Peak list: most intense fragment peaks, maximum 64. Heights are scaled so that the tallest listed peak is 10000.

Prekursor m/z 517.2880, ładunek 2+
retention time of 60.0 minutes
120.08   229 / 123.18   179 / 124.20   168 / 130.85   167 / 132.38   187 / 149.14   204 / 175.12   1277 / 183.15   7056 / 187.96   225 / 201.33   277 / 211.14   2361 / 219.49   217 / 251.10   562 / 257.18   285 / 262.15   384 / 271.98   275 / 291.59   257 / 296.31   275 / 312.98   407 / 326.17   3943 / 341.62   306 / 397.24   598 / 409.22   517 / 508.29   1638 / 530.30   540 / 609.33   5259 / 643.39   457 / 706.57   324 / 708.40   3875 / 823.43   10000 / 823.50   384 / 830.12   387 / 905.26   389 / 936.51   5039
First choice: PLDVTVFSR (0.99)
Modifications: none
Elemental formula: C47H76N12O14
Cleavages seen: 8 of 8
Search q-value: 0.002
Measured neutral mass: 1032.561 Da
Residues whose order the peaks leave open: none
Peaks accounted for: 823.43 y7, 183.15 a2, 609.33 y5, 936.51 y8, 326.17 b3, 708.40 y6, 211.14 b2, 508.29 y4, 175.12 y1, 409.22 y3, 262.15 y2, 120.08 imm. F

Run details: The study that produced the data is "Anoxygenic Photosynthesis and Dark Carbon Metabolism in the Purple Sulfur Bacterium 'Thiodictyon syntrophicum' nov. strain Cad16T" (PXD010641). organism=Candidatus Thiodictyon syntrophicum str. Cad16. Conditions of this sample: strain: Cad16T; genome: GCA_002813775.1; material: cells from in situ dialysis bag culture; medium: autotrophic Pfennig's medium II; setting: Lake Cadagno chemocline, in situ. Peptides were generated by digestion with trypsin. Measured on Q Exactive (HCD).